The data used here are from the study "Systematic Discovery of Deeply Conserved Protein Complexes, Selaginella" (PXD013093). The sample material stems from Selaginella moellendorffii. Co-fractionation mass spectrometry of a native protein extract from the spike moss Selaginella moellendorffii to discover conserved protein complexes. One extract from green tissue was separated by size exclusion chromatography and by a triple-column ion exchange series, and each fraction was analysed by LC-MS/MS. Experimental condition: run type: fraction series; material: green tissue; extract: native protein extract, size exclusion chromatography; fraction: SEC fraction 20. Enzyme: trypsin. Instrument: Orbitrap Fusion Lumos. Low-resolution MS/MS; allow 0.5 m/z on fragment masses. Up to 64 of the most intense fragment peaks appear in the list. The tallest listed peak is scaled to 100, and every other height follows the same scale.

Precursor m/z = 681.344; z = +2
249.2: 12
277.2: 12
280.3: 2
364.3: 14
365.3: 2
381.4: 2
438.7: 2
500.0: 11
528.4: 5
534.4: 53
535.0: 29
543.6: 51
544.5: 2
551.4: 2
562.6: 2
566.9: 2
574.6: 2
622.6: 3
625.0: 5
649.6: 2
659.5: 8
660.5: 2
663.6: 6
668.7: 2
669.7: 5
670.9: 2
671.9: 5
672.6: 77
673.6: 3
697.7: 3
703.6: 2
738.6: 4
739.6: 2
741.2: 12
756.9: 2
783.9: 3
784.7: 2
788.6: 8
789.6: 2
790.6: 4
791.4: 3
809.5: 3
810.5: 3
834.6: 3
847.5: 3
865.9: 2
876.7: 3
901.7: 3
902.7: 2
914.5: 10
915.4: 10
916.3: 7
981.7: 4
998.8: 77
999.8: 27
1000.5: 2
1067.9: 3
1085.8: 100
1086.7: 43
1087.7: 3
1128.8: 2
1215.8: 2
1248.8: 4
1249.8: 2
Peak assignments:
381.4: y3 +FSK
528.4: y4 +F
659.5: y5 +M
788.6: y6 +E
901.7: y7 +L
998.8: y8 +P
500.0: y8++
1085.8: y9 +S
543.6: y9++
1248.8: y10 +Y
625.0: y10++
277.2: b2 +LY
364.3: b3 +S
574.6: b5 +PL
703.6: b6 +E
834.6: b7 +M
1128.8: b9 +FF
1215.8: b10 +S
534.4: y9-H2O++
249.2: a2
672.6: precursor-H2O++
365.3: b3 isotope
660.5: y5 isotope
789.6: y6 isotope
902.7: y7 isotope
999.8: y8 isotope
1086.7: y9 isotope
1249.8: y10 isotope
Proposed sequence: LYSPLEMFFSK, very strong, 99%
Mods: none | Calculated mass: 1360.6737 Da | Matched intensity: 77% | Bond coverage: 10 of 10 | Order not fixed by the main ion series: none